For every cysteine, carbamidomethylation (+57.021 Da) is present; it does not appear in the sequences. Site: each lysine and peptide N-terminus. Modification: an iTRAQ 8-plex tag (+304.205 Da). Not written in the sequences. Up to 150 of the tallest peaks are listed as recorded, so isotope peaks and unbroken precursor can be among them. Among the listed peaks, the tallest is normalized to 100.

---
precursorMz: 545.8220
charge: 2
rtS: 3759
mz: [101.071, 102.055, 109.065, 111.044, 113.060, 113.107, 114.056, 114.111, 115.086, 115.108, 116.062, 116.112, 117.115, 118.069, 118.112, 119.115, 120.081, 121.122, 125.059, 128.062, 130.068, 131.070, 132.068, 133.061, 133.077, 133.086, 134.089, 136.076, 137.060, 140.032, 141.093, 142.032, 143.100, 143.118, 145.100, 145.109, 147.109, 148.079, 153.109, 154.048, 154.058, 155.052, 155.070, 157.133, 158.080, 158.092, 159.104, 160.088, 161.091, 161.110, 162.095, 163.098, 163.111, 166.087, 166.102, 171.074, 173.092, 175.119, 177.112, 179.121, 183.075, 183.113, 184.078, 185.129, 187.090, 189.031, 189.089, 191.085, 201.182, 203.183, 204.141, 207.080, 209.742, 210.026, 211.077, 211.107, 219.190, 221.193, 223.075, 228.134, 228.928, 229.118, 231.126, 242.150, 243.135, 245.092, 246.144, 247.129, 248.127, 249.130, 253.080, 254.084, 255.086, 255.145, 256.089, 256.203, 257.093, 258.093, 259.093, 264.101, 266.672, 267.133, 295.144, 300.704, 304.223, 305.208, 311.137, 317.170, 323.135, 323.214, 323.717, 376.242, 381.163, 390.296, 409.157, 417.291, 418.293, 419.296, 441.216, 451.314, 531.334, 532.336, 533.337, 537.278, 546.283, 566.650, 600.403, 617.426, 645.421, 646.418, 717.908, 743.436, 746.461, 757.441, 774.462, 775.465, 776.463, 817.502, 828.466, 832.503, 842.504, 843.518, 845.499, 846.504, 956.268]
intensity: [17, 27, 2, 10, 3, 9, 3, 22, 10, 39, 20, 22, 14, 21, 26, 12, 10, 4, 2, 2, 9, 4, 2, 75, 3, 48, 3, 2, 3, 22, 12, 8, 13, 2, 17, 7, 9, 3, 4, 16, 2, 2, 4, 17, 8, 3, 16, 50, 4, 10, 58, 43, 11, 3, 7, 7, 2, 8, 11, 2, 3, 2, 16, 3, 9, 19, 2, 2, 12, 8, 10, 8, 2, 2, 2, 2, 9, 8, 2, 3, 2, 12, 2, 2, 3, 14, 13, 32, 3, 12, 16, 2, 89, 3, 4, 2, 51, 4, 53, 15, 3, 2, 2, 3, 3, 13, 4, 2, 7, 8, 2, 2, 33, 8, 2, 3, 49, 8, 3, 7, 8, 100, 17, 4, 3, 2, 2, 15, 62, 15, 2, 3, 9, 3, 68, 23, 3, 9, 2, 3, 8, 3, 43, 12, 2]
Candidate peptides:
1) LNLEAIN - 98%
Modified residues: only the fixed ones | Formula: C41[13C]7H83N12[15N]O15 | Calculated mass: 1089.6337 Da | Precursor mass error: -3.9 ppm | Share of listed intensity explained: 38% | Backbone bonds with an ion: 6 of 6 | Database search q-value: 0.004 | Species: Homo sapiens | Observed mass: 1089.629 Da | Cleavage: one end was not made by the enzyme
Matched peaks: imm. E (102.06); reporter ion (113.11); reporter ion (114.11); reporter ion (115.11); reporter ion (116.11); reporter ion (117.12); reporter ion (118.11); reporter ion (119.12); reporter ion (121.12); y1 (133.06); y2-H2O (228.13); y2-NH3 (229.12); y2 (246.14); a1 (390.30); b1 (418.29); b1 13C (419.30); b2 (532.34); b2 13C (533.34); a3 (617.43); b3 (645.42); b4-NH3 (757.44); b4 (774.46); b4 13C (775.47); b4 13C2 (776.46); a5 (817.50); b5-NH3 (828.47); b5 (845.50); b5 13C (846.50)

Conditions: This one is from Homo sapiens. Recorded for this sample: material: uterosacral ligament connective tissue. Proteolysis: trypsin. For these measurements the instrument was Q Exactive.